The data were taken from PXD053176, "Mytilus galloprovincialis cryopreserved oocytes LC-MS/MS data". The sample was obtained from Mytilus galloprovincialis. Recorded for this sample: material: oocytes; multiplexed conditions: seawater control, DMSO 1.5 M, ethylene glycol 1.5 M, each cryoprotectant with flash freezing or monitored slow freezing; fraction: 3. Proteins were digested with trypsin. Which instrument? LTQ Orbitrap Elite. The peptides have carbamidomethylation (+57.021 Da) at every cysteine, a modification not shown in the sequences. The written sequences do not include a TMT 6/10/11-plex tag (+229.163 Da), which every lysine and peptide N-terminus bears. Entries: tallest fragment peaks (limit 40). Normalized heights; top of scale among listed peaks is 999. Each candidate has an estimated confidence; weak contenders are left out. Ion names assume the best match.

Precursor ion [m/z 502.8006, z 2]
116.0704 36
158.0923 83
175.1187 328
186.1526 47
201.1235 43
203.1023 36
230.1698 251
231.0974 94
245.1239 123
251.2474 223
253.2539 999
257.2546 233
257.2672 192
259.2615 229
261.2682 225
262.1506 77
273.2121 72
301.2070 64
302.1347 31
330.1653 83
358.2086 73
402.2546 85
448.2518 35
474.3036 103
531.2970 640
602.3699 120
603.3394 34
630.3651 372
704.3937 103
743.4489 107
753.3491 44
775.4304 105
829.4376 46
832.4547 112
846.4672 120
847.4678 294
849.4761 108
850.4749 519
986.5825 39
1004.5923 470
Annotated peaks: 531.2970: b3, 1004.5923: p, 630.3651: b4, 175.1187: y1, 230.1698: intact tag, 245.1239: y2-NH3, 602.3699: a4, 743.4489: b5, 704.3937: y6, 474.3036: y4, 402.2546: b2, 158.0923: y1-NH3, 330.1653: int TEV, 262.1506: y2, 358.2086: y3-NH3, 273.2121: a1, 301.2070: b1, 603.3394: y5
Sequence: ATEVLSR (confidence 99%)
Formula: C40[13C]4H78N11[15N]O14 | Calculated mass: 1003.5865 Da | Explained intensity: 46% | Cleavages seen: 6 of 6 | Source protein: T-complex protein 1 subunit theta (MGAL_10B079740, A0A8B6CDY5) | Position in protein: 460-466 | Order not shown by the fragments: none